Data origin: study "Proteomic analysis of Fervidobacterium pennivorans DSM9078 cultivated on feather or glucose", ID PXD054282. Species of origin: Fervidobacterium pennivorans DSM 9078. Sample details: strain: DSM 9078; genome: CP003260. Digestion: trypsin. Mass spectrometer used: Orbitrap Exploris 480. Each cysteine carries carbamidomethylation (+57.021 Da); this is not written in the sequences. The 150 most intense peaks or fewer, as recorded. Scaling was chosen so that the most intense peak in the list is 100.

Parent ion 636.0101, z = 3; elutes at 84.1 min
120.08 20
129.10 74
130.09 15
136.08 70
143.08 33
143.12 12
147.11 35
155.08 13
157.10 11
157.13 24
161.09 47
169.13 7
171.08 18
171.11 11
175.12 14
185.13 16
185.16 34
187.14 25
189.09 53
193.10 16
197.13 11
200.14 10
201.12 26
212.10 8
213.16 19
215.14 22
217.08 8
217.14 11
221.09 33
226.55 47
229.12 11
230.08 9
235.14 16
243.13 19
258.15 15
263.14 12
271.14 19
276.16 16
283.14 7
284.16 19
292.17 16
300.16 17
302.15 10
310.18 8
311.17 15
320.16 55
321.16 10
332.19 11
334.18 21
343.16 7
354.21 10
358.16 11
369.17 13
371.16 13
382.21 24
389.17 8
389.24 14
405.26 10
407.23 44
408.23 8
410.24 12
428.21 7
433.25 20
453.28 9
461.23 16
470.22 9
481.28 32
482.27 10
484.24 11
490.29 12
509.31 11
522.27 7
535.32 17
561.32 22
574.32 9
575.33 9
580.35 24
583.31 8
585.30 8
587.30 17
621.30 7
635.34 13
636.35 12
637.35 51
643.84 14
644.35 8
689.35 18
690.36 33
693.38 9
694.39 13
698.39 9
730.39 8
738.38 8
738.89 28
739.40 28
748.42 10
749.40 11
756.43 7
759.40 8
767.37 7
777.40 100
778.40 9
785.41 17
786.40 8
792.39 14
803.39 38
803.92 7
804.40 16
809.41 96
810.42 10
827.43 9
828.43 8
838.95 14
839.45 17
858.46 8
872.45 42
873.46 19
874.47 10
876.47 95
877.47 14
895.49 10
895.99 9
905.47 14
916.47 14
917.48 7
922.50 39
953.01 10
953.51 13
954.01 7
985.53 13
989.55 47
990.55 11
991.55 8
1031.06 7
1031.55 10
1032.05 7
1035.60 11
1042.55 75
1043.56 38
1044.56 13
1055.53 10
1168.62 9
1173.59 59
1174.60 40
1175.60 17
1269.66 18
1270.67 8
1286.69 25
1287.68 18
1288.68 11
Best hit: YKTLIELELNDIENAK, 0.90
Mass error: -0.5 ppm; Backbone bonds with an ion: 9 of 15; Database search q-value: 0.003; Precursor neutral mass: 1905.008 Da; Order not shown by the fragments: Y1-K2, T3-E6, L7-E8, N14-A15
Fragment assignments:
* 129.10 = y1-H2O
* 130.09 = y1-NH3
* 136.08 = immonium Y
* 147.11 = y1
* 200.14 = y2-H2O
* 201.12 = y2-NH3
* 292.17 = b2
* 332.19 = y3
* 461.23 = y4
* 574.32 = y5
* 689.35 = y6
* 748.42 = b6
* 803.39 = y7
* 804.40 = y7 isotope
* 916.47 = y8
* 917.48 = y8 isotope
* 953.51 = prec^2
* 954.01 = prec^2 isotope